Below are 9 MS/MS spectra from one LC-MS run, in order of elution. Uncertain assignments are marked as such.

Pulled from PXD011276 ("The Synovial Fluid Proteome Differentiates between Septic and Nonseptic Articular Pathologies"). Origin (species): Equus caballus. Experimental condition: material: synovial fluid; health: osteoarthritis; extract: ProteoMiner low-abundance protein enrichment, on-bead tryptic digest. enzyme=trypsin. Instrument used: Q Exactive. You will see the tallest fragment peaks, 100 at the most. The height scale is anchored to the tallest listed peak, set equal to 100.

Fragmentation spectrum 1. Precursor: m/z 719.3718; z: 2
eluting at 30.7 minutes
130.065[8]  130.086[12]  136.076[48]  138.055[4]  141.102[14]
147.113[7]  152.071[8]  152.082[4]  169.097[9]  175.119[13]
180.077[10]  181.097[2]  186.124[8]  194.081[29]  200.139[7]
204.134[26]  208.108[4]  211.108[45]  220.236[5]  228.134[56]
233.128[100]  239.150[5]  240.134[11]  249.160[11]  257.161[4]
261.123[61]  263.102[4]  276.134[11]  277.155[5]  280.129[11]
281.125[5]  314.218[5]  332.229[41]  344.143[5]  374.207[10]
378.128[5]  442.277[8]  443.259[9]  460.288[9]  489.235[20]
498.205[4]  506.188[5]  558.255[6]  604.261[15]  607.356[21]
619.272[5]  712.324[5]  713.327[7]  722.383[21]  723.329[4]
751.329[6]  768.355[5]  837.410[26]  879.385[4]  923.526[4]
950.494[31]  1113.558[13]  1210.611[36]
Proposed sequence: VQPYLDDFQK[Carbamidomethyl]K
Probability correct: 0.45
Also possible: VQPYLDDFQKK[Carbamidomethyl] - 0.30
Localization is not certain.
Peak labels, taking the likeliest candidate: 233.128 internal PY-CO, 261.123 internal PY, 228.134 b2, 136.076 Imm-Y, 211.108 b2-NH3, 332.229 y2, 1210.611 y9, 950.494 y7, 837.410 y6, 607.356 y4, 722.383 y5, 489.235 internal PYLD, 604.261 internal PYLDD, 1113.558 y8, 130.086 y1-NH3, 276.134 internal FQ, 249.160 internal YL-CO, 374.207 internal PYL, 443.259 y3-NH3, 460.288 y3, 442.277 y3-H2O, 147.113 y1, 200.139 a2, 751.329 internal PYLDDF, 277.155 internal YL, 314.218 y2-H2O, 506.188 internal DDFQ, 344.143 internal LDD, 378.128 internal DDF, 263.102 internal DF

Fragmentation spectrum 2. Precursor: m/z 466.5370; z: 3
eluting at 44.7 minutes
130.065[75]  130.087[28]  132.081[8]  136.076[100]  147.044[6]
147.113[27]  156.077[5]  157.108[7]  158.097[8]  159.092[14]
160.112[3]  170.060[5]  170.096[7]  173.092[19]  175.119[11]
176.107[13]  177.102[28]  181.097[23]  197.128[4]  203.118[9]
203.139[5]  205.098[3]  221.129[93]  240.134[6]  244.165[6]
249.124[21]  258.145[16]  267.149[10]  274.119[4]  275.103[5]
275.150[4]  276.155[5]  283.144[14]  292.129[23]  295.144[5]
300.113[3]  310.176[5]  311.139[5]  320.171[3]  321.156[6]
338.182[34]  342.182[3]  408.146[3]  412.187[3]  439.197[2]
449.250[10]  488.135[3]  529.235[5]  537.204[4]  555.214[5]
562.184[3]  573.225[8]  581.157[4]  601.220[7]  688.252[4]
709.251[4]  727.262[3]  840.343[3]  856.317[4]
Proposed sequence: TFYQIGDSWEK, carrying an aluminium ion in place of three protons (+23.958 Da) at an undetermined site
Probability correct: 0.90
Source protein: Fibronectin (FN1, Q28377) | Protein's organism: Equus caballus
Peak labels: 136.076 Imm-Y, 221.129 a2, 130.087 y1-NH3, 147.113 y1, 292.129 internal YQ, 249.124 b2, 283.144 internal FY-CO, 159.092 Imm-W, 573.225 y4, 311.139 internal FY, 555.214 y4-H2O, 688.252 y5, 274.119 internal SW, 412.187 b3, 727.262 y6-H2O, 840.343 y7-H2O, 300.113 y2, 439.197 internal FYQ

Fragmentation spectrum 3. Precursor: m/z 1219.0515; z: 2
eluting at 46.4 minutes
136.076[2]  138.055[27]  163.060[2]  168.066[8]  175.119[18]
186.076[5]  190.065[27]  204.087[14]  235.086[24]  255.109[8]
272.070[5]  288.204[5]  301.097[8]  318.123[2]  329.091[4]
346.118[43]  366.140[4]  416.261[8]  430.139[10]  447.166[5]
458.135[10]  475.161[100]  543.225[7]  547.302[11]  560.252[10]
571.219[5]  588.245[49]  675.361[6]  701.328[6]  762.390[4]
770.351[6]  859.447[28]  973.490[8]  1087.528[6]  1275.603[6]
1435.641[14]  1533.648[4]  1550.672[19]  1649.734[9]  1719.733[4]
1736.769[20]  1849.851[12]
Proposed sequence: [Carbamidomethyl]-C[Carbamidomethyl]QEILSVDC[Carbamidomethyl]STNNPSQMQLR
Probability correct: 0.70
Peak labels: 475.161 b3, 588.245 b4, 346.118 b2, 859.447 y7, 190.065 a1, 1736.769 y15, 1550.672 y13, 175.119 y1, 1435.641 y12, 1849.851 y16, 547.302 y4, 560.252 a4, 458.135 b3-NH3, 1649.734 y14, 416.261 y3, 973.490 y8, 770.351 b6-H2O, 1275.603 y11, 701.328 b5, 675.361 y5, 1087.528 y9, 288.204 y2, 571.219 b4-NH3, 447.166 a3, 329.091 b2-NH3, 1719.733 y15-NH3, 1533.648 y13-NH3, 762.390 y6, 318.123 a2

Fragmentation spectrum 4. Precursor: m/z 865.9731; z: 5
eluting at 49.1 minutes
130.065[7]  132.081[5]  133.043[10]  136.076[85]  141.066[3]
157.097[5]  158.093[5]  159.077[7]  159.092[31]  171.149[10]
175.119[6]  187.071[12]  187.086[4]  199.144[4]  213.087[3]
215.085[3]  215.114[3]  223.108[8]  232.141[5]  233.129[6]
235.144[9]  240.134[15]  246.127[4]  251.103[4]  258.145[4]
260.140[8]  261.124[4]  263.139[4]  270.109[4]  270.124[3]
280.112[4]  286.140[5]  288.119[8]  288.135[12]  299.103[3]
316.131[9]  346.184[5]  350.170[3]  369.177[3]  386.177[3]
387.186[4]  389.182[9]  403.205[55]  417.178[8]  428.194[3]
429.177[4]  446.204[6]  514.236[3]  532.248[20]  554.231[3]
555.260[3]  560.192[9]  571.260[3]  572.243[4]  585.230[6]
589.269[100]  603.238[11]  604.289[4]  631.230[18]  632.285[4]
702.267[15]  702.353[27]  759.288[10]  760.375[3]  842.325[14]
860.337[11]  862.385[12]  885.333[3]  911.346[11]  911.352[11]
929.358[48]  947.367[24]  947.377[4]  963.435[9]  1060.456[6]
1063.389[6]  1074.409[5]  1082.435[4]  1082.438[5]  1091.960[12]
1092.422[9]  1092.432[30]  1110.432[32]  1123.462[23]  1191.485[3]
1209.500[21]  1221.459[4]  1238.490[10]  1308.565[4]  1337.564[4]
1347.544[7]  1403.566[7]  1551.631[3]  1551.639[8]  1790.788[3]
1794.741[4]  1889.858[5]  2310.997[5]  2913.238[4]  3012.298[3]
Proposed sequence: not identified

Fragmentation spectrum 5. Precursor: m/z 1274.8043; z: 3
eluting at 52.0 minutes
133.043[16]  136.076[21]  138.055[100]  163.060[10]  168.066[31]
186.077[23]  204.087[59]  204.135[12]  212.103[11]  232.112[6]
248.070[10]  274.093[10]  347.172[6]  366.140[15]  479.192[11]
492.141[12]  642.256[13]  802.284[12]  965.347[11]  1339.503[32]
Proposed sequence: SC[Carbamidomethyl]EDVDEC[Carbamidomethyl]SENM[Oxidation]C[Carbamidomethyl]AQLC[Carbamidomethyl]VNYPGGYYC[Carbamidomethyl]YC[Carbamidomethyl]DGK isolated at M+3
Probability correct: 0.80
Peak labels: 1339.503 y11, 136.076 Imm-Y, 133.043 Imm-C(cam), 642.256 y5, 204.135 y2, 802.284 y6, 492.141 b4, 479.192 y4, 965.347 y7, 212.103 internal PGG, 248.070 b2

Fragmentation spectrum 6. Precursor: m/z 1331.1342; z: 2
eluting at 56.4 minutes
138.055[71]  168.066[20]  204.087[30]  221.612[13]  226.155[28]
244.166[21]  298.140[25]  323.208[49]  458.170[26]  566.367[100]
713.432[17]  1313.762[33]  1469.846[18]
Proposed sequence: EC[Carbamidomethyl]N[Deamidated]GC[Carbamidomethyl]PAEC[Carbamidomethyl]LGVGPSVFIFPPKPK
Probability correct: 0.50
Also possible: EC[Carbamidomethyl]NGC[Carbamidomethyl]PAEC[Carbamidomethyl]LGVGPSVFIFPPKPK isolated at M+1 - 0.05
Deamidation and a 13C precursor both add about 1 Da.
Peak labels, taking the likeliest candidate: 566.367 y5, 323.208 internal PPK, 1313.762 y12, 226.155 y2-H2O, 458.170 internal C[Carbamidomethyl]PAE, 298.140 internal PAE, 244.166 y2, 1469.846 y14, 713.432 y6

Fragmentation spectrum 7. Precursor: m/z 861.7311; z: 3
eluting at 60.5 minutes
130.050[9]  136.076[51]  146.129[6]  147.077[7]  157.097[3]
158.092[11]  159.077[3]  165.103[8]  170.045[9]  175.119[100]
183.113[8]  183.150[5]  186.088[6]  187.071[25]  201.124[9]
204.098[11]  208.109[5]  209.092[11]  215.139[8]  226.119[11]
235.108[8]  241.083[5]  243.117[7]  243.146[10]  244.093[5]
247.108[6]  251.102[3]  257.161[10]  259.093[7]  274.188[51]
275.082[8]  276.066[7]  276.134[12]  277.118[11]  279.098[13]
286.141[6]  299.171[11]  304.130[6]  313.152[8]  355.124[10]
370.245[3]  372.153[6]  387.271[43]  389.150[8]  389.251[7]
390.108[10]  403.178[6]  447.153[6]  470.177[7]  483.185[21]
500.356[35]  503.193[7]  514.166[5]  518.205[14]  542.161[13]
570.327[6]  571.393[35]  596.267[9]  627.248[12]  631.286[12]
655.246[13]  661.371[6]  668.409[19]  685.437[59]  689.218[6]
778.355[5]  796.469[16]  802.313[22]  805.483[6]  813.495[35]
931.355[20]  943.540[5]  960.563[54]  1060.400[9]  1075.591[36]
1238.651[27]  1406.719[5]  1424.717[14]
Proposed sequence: KNC[Carbamidomethyl]DLFEEVGEYDFQNALIVR + an aluminium ion in place of three protons (+23.958 Da) (site open)
Probability correct: 0.90
Source protein: Albumin (ALB, P35747) | Protein's organism: Equus caballus
Peak labels: 175.119 y1, 685.437 y6, 960.563 y8, 274.188 y2, 136.076 Imm-Y, 387.271 y3, 1075.591 y9, 500.356 y4, 571.393 y5, 813.495 y7, 1238.651 y10, 187.071 internal GE, 802.313 b6, 931.355 b7, 668.409 y6-NH3, 796.469 y7-NH3, 1424.717 y12, 655.246 b5, 279.098 internal YD, 542.161 b4, 627.248 a5, 276.134 internal FQ, 226.119 b2-NH3, 158.092 y1-NH3, 299.171 internal NAL, 277.118 internal FE, 257.161 y2-NH3, 243.146 b2, 1060.400 b8, 275.082 internal NC[Carbamidomethyl], 259.093 internal EE, 286.141 internal EVG, 186.088 internal NA, 403.178 b3, 514.166 a4, 943.540 y8-NH3, 241.083 internal EE-H2O, 1406.719 y12-H2O, 251.102 internal YD-CO, 157.097 internal VG, 370.245 y3-NH3, 159.077 internal GE-CO

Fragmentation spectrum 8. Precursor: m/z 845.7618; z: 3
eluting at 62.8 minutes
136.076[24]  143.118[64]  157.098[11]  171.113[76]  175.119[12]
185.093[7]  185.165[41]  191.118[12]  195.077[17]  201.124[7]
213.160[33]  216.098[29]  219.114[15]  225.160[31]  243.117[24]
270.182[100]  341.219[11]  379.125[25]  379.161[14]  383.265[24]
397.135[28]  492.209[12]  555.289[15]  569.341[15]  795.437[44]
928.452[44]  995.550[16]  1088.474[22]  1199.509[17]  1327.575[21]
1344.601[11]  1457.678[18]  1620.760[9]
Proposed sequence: GLVLVAFSQYLQQC[Carbamidomethyl]PFEDH[Carbamidomethyl]VK
Probability correct: 0.35
Peak labels: 270.182 b3, 171.113 b2, 143.118 a2, 928.452 y7, 185.165 internal LV-CO, 213.160 internal LV, 216.098 internal SQ, 383.265 b4, 136.076 Imm-Y, 1088.474 y8, 1327.575 y10-NH3, 1457.678 y11, 1199.509 y9-NH3, 555.289 y4, 219.114 internal AF, 379.161 internal SQY, 191.118 internal AF-CO, 1344.601 y10, 1620.760 y12

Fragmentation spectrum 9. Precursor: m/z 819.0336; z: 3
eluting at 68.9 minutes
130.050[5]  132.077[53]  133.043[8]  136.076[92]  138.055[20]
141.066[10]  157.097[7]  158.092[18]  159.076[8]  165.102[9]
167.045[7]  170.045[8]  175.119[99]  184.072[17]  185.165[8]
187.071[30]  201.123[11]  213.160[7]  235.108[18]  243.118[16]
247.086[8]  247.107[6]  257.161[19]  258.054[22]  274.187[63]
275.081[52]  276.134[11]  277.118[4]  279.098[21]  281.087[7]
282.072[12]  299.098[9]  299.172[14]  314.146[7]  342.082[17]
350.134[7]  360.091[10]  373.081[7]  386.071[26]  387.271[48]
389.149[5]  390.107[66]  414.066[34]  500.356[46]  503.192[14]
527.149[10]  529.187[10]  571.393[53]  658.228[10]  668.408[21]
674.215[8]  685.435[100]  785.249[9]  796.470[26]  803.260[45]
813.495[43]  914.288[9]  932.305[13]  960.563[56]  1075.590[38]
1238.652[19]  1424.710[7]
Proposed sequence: NC[Carbamidomethyl]DLFEEVGEYDFQNALIVR + an aluminium ion in place of three protons (+23.958 Da) (site open)
Probability correct: 0.90
Source protein: Albumin (ALB, P35747) | Protein's organism: Equus caballus
Peak labels: 685.435 y6, 175.119 y1, 136.076 Imm-Y, 274.187 y2, 960.563 y8, 571.393 y5, 275.081 b2, 387.271 y3, 500.356 y4, 803.260 b6, 813.495 y7, 1075.590 y9, 414.066 b3, 187.071 internal GE, 386.071 a3, 796.470 y7-NH3, 258.054 b2-NH3, 279.098 internal YD, 668.408 y6-NH3, 257.161 y2-NH3, 1238.652 y10, 158.092 y1-NH3, 299.172 internal NAL, 932.305 b7, 276.134 internal FQ, 529.187 internal D[Cation:Al]LFE, 527.149 b4, 785.249 b6-H2O, 914.288 b7-H2O, 674.215 b5, 133.043 Imm-C(cam), 185.165 internal IV-CO, 247.086 a2, 159.076 internal GE-CO, 350.134 internal GEY, 157.097 internal VG, 1424.710 y12, 213.160 internal IV, 314.146 internal QNA, 277.118 internal FE